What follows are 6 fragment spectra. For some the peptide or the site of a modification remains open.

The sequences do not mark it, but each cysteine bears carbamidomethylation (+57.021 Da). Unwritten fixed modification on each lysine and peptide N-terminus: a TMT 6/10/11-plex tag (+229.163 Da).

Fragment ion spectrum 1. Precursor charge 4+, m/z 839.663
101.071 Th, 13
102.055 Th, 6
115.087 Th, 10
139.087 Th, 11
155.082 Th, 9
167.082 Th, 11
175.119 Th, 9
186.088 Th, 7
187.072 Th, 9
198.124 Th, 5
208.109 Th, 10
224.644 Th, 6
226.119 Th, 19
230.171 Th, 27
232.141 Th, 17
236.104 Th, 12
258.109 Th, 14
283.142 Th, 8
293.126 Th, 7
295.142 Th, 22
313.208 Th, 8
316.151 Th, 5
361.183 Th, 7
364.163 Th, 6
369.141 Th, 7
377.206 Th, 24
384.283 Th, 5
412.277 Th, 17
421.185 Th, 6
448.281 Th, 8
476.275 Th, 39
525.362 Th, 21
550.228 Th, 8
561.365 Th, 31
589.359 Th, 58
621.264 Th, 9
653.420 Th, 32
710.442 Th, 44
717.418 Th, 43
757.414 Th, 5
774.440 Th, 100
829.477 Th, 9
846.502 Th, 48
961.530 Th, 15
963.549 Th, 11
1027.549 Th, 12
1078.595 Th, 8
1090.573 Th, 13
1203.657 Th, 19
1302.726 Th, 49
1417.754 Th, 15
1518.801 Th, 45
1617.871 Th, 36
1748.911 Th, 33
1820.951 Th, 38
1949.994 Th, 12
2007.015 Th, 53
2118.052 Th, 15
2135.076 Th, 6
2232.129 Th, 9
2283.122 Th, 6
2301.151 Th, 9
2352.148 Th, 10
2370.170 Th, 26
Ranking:
- M[Oxidation]VIQGPSS[Phospho]PQGEAMVTDVLEDQKEGR, 75%
- M[Oxidation]VIQGPS[Phospho]SPQGEAMVTDVLEDQKEGR, 25%
The site of the modification is ambiguous.
Organism: Homo sapiens
Marked peaks, taking the likeliest candidate:
b5 774.440
b3 589.359
y9 1302.726
y5 846.502
y11 1518.801
b5-CH4SO 710.442
b4 717.418
b2 476.275
y12 1617.871
y13 1748.911
b4-CH4SO 653.420
a3 561.365
cleaved tag 230.171
b1 377.206
b3-CH4SO 525.362
int(PQ) 226.119
y8 1203.657
b2-CH4SO 412.277
y2 232.141
y10 1417.754
y6 961.530
int(GEA) 258.109
y7 1090.573
imm(Q) 101.071
b8-H3PO4 1027.549
int(GP) 155.082
y1 175.119
int(GE) 187.072
y5-NH3 829.477
a2 448.281
int(QGP) 283.142
y3 361.183
int(QG) 186.088
imm(E) 102.055
b5-NH3 757.414
int(VTD) 316.151
int(PQ-CO) 198.124

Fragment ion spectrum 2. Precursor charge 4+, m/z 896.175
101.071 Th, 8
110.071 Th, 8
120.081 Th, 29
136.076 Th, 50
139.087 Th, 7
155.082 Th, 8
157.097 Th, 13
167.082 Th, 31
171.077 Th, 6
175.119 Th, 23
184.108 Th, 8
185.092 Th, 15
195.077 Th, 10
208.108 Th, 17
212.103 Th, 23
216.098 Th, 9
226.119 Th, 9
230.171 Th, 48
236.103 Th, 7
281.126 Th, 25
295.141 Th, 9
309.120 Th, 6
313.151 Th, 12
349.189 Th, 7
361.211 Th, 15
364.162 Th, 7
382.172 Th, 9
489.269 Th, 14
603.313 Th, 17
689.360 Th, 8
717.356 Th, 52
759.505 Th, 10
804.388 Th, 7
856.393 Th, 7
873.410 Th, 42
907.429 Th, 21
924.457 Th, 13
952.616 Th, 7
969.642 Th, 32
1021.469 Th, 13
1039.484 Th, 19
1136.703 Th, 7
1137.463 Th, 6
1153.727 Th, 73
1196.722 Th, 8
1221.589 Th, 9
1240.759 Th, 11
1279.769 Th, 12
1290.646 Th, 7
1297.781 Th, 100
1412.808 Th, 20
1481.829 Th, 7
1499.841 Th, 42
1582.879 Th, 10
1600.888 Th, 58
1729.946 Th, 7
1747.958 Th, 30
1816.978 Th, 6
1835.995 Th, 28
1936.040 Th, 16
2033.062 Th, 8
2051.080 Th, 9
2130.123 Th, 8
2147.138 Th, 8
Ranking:
- MQNNSS[Phospho]PSIS[Phospho]PNTSFTSDGSPSPLGGIKR, 65%
- MQNNSS[Phospho]PS[Phospho]ISPNTSFTSDGSPSPLGGIKR, 30%
The site of the modification is ambiguous.
Organism: Homo sapiens
Marked peaks, taking the likeliest candidate:
y11 1297.781
y9 1153.727
y14 1600.888
b4 717.356
cleaved tag 230.171
y13 1499.841
b6-H3PO4 873.410
y7 969.642
int(PS-H2O) 167.082
y15 1747.958
imm(F) 120.081
int(PN) 212.103
y1 175.119
y12 1412.808
b3 603.313
y17 1936.040
int(PS) 185.092
b1 361.211
b2 489.269
int(PS-CO) 157.097
int(PNT) 313.151
y11-H2O 1279.769
y10 1240.759
y14-H2O 1582.879
y5 759.505
int(NT) 216.098
int(PNT-H2O) 295.141
a4 689.360
y19 2147.138
y19-NH3 2130.123
imm(Q) 101.071
int(PN-CO) 184.108
y18-NH3 2033.062
b5 804.388
y7-NH3 952.616
y9-NH3 1136.703
y15-H2O 1729.946
y13-H2O 1481.829
b8-H2O 1137.463
y16-H2O 1816.978

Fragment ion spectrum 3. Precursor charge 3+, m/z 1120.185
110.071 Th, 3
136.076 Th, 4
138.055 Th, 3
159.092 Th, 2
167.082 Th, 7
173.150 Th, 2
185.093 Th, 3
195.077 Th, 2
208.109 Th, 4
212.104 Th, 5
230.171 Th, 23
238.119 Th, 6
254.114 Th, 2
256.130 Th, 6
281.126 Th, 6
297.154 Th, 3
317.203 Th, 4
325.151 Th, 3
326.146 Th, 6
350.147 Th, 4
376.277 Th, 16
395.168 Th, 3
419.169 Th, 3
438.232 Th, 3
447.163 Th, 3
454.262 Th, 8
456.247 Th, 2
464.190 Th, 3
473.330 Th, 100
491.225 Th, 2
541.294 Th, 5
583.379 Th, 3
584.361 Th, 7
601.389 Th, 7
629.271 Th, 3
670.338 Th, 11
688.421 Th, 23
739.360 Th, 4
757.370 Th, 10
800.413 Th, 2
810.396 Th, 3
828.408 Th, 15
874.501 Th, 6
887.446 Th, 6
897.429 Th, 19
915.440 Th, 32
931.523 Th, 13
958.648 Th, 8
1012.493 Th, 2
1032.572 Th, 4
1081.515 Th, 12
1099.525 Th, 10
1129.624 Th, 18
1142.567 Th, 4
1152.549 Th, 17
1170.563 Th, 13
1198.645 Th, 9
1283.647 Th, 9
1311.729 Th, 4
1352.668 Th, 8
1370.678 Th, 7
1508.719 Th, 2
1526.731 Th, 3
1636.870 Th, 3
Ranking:
- SHSESASPSALSSS[Phospho]PNNLS[Phospho]PTGWSQPK, 80%
- SHSESASPSALSS[Phospho]SPNNLS[Phospho]PTGWSQPK, 15%
The site of the modification is ambiguous.
Organism: Homo sapiens
Marked peaks, taking the likeliest candidate:
y2 473.330
b7 915.440
y4 688.421
cleaved tag 230.171
b7-H2O 897.429
y8 1129.624
b10-H2O 1152.549
y1 376.277
b6 828.408
b10 1170.563
y6 931.523
b9-H2O 1081.515
b4 670.338
b5 757.370
b9 1099.525
b11 1283.647
y9-H3PO4 1198.645
b2 454.262
b12-H2O 1352.668
y3 601.389
b12 1370.678
int(SP-H2O) 167.082
y3-NH3 584.361
int(PNN) 326.146
a7 887.446
int(ASP) 256.130
y5 874.501
int(ASP-H2O) 238.119
b3 541.294
int(PN) 212.104
y10-H3PO4 1311.729
b1 317.203
b5-H2O 739.360
a10 1142.567
y7 1032.572
int(SP) 185.093
b14-H3PO4 1526.731
imm(H) 110.071
y3-H2O 583.379
y13-H3PO4 1636.870
b6-H2O 810.396
a6 800.413
imm(W) 159.092
b8 1012.493
int(PSALS) 456.247

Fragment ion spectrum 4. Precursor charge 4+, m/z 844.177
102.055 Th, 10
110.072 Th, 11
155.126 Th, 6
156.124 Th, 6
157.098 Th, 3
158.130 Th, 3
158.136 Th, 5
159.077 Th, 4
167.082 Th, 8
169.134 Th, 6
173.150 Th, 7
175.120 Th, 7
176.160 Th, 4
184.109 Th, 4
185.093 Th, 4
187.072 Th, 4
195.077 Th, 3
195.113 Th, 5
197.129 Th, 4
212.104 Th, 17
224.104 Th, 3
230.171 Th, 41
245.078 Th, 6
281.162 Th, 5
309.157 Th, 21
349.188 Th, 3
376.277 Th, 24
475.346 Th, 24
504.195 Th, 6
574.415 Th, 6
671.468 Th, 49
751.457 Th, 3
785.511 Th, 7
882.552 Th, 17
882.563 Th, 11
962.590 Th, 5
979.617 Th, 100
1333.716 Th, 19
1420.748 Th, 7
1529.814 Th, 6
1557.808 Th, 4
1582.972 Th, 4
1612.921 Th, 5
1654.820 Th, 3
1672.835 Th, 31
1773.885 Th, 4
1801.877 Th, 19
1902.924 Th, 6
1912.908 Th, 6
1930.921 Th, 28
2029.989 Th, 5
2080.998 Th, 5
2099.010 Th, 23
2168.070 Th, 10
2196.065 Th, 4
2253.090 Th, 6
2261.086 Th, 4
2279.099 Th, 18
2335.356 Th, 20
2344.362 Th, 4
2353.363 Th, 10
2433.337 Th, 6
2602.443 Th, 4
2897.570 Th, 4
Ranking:
- QKSNSQSDSHDEEVS[Phospho]PTPPNPVVK, 95%
- QKSNSQSDSHDEEVSPT[Phospho]PPNPVVK, 5%
The site of the modification is ambiguous.
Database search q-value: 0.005; Organism: Homo sapiens
Marked peaks, taking the likeliest candidate:
y7 979.617
y4 671.468
cleaved tag 230.171
b11 1672.835
b13 1930.921
y1 376.277
y2 475.346
b15-H3PO4 2099.010
int(PPN) 309.157
b8 1333.716
b12 1801.877
int(PN) 212.104
y6 882.563
imm(H) 110.072
imm(E) 102.055
y5 785.511
b9 1420.748
a13 1902.924
int(DE) 245.078
b13-H2O 1912.908
int(PV-CO) 169.134
y3 574.415
a10 1529.814
y7-NH3 962.590
b14 2029.989
int(PP) 195.113
int(PV) 197.129
a12 1773.885
int(PN-CO) 184.109
b16-H3PO4 2196.065
b10 1557.808
b11-H2O 1654.820

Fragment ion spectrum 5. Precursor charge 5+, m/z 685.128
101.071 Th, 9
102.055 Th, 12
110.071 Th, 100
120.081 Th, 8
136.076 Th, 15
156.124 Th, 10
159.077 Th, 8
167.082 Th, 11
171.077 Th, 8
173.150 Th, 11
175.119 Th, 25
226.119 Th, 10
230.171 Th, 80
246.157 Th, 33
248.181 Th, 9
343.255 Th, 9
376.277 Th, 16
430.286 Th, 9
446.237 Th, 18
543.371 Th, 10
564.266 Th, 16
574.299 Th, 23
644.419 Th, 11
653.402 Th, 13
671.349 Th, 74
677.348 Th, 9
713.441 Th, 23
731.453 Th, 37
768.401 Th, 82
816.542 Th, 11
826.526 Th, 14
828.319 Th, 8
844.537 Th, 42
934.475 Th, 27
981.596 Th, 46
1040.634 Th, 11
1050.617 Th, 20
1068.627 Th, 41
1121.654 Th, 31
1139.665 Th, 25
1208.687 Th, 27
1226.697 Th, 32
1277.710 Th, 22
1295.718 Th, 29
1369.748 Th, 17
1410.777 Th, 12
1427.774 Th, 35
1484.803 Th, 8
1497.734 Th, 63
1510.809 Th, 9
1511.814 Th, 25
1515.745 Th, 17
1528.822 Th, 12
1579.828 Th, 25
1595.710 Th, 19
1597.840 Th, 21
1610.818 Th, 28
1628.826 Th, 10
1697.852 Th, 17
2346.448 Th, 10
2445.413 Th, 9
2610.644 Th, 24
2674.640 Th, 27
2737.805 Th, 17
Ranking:
- ISLTSLHSASSNTS[Phospho]LSGHRGSPS[Phospho]PPQAEAR, 40%
- ISLTSLHSASSNTSLSGHRGS[Phospho]PS[Phospho]PPQAEAR, 40%
- ISLTSLHSASSNTSLS[Phospho]GHRGSPS[Phospho]PPQAEAR, 10%
The site of the modification is ambiguous.
Organism: Homo sapiens
Marked peaks, taking the likeliest candidate:
imm(H) 110.071
y7 768.401
cleaved tag 230.171
y6 671.349
b7 981.596
b6 844.537
b8 1068.627
b5 731.453
b12 1427.774
y2 246.157
b10 1226.697
b9-H2O 1121.654
b11-H2O 1295.718
b10-H2O 1208.687
y9-H3PO4 934.475
y1 175.119
b9 1139.665
y5 574.299
b5-H2O 713.441
b14-H3PO4 1597.840
b8-H2O 1050.617
y15-H2O 1595.710
y4 446.237
y15-H3PO4 1515.745
b6-H2O 826.526
b13 1528.822
imm(E) 102.055
a6 816.542
b4 644.419
a8 1040.634
b3 543.371
y16-H3PO4 1628.826
int(PQ) 226.119
b13-H2O 1510.809
b2 430.286
imm(Q) 101.071
b1 343.255
int(SA) 159.077

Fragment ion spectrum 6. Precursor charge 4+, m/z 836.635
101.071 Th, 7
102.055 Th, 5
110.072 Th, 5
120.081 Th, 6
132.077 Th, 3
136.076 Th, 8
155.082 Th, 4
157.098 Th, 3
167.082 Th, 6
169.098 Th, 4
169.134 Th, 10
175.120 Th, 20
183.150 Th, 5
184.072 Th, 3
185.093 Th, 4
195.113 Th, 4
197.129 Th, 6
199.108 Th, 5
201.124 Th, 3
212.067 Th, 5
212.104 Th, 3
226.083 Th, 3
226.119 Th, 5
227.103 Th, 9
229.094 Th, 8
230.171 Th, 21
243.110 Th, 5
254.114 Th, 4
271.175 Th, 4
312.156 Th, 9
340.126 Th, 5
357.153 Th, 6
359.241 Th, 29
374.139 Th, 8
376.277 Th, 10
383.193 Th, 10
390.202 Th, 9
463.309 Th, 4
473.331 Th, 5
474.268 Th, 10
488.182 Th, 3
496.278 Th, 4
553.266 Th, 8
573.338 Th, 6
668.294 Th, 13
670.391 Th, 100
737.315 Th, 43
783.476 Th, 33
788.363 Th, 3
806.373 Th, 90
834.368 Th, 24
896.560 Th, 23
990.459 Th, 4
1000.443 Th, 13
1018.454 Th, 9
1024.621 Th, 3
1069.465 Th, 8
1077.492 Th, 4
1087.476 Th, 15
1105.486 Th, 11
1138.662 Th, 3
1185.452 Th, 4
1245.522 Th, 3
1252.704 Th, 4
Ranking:
- CYDS[Phospho]PPSSPEM[Oxidation]NNSSINNQLLPVDAIR, 95%
Organism: Homo sapiens
Marked peaks:
y6 670.391
b4-H3PO4 737.315
y7 783.476
y3 359.241
b5-H3PO4 834.368
y8 896.560
cleaved tag 230.171
y1 175.120
b3 668.294
b8-H3PO4 1105.486
y4 474.268
int(PV-CO) 169.134
int(PVDA) 383.193
int(PE) 227.103
int(PVD) 312.156
b1 390.202
b7-H3PO4 1018.454
int(NN) 229.094
b2 553.266
imm(Y) 136.076
int(PEM[Oxidation]) 374.139
imm(Q) 101.071
y5 573.338
int(PV) 197.129
int(PS-H2O) 167.082
int(NNQ) 357.153
int(PE-CO) 199.108
imm(E) 102.055
int(NQ) 243.110
b8-H2O 1185.452
int(PS) 185.093
y11 1252.704
int(PVDAI) 496.278
y2-NH3 271.175
int(PP) 195.113
int(PEM[Oxidation]N) 488.182
y10 1138.662
int(SI) 201.124
y9 1024.621
int(PS-CO) 157.098

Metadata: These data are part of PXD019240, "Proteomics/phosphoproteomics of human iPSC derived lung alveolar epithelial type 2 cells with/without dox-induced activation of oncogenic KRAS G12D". The biological material was derived from Homo sapiens. Digestion enzyme: trypsin. Instrument of acquisition: Q Exactive HF-X. These are deconvoluted peaks, so an ion of higher charge, the precursor included, can appear at its 1+ m/z.